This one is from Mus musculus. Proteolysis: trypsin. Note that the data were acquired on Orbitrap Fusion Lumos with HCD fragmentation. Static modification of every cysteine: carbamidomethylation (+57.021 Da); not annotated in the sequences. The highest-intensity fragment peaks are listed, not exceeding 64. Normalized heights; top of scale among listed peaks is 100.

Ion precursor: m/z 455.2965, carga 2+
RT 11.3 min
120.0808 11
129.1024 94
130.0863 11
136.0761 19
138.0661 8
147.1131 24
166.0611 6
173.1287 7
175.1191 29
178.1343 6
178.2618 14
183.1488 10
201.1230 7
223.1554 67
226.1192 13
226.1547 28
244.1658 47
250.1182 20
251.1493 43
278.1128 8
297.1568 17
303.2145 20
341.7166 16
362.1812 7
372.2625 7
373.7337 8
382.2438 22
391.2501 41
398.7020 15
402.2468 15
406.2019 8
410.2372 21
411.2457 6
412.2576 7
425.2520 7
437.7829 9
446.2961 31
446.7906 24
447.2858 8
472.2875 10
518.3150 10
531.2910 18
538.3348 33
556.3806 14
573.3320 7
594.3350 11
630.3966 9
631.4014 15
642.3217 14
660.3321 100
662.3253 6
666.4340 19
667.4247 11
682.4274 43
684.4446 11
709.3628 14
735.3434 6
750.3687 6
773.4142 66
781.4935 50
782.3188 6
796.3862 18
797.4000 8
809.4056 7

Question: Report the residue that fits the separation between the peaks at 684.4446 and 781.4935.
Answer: The distance between the peaks is 97.0489, which fits the residue mass of proline (P), 97.0528.

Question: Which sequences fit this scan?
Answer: KPQAIKPK
Est. probability: 99%
Other possibilities: -

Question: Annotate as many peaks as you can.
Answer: 129.1024 [y1-H2O] | 130.0863 [y1-NH3] | 147.1131 [y1] | 226.1547 [b2] | 244.1658 [y2] | 297.1568 [PQA internal] | 372.2625 [y3] | 373.7337 [b7-NH3++] | 382.2438 [b7++] | 391.2501 [y7++] | 410.2372 [PQAI internal] | 425.2520 [b4] | 446.2961 [p-H2O++] | 446.7906 [p-NH3++] | 538.3348 [b5] | 556.3806 [y5] | 666.4340 [b6] | 667.4247 [y6-NH3] | 684.4446 [y6] | 781.4935 [y7]

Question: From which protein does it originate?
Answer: Large ribosomal subunit protein eL29 (Rpl29, P47915), residues 77 to 84 (other genes whose proteins hold it: 1).

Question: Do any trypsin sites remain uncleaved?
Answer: It has none.

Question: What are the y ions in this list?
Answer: y1, y2, y3, y5, y6 and y7.

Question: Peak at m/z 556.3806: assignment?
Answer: m/z 556.3806 = y5; the last 5 residues (AIKPK), charge 1+.